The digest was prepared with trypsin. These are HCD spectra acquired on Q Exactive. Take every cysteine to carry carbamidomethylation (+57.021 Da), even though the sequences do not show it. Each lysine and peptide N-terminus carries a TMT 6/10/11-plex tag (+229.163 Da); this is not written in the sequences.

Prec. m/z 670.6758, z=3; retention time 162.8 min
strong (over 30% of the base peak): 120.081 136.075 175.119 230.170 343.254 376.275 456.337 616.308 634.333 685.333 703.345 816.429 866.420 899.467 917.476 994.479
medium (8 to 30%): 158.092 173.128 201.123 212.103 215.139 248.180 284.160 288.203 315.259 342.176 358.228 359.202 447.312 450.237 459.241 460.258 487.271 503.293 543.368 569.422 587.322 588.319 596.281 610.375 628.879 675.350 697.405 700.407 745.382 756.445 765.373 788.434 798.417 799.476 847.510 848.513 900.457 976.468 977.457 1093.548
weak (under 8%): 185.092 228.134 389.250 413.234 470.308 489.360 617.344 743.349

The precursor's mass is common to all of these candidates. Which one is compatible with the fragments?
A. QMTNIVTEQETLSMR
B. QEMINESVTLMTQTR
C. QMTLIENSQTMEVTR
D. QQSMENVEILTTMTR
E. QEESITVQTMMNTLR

E
Tally of matched b and y ions: 2 for A, 3 for B, 2 for C, 2 for D and 15 for E.

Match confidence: very high, 99%
Assigned peaks: 175.12 y1 | 288.20 y2 | 389.25 y3 | 503.29 y4 | 634.33 y5 | 765.37 y6 | 866.42 y7 | 994.48 y8 | 1093.55 y9 | 358.23 b1 | 487.27 b2 | 616.31 b3 | 703.35 b4 | 816.43 b5 | 917.48 b6 | 158.09 y1-NH3 | 976.47 y8-H2O | 977.46 y8-NH3 | 685.33 b4-H2O | 798.42 b5-H2O | 899.47 b6-H2O | 900.46 b6-NH3 | 588.32 a3 | 675.35 a4 | 788.43 a5 | 173.13 internal SI-CO | 201.12 internal SI | 215.14 internal IT | 228.13 internal VQ | 230.17 cleaved tag